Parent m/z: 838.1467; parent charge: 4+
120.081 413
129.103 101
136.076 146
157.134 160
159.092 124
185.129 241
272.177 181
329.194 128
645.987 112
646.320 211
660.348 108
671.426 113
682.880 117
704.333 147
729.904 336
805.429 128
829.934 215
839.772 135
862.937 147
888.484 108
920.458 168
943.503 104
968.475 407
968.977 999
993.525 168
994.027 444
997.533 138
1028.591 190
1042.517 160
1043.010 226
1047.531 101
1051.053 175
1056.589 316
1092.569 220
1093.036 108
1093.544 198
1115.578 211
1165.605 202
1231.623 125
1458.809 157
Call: WLWTDTYEATFPDDMNPHLSQEVLERR
Confidence in the match: low
Neutral mass: 3348.558 Da
Peaks accounted for: 120.081 is F immonium; 136.076 is Y immonium; 159.092 is W immonium; 272.177 is a2; 645.987 is y16^3; 646.320 is y16^3+i; 968.475 is y16^2
Another precursor seems to contribute: ERFNLPVSIPGYLEEVTLKPGR/3 at m/z 838.80, with 329.194 is y3; 660.348 is b5; 943.503 is b8; 1056.589 is b9

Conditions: Species listed for the study: Nitratidesulfovibrio vulgaris str. Hildenborough and Methanococcus maripaludis S2. Recorded for this sample: material: whole cells; medium: CCMA medium, anaerobic, 37 °C; time: stationary phase. Proteins were cut into peptides with trypsin. Instrument and fragmentation method: Orbitrap Exploris 480, HCD.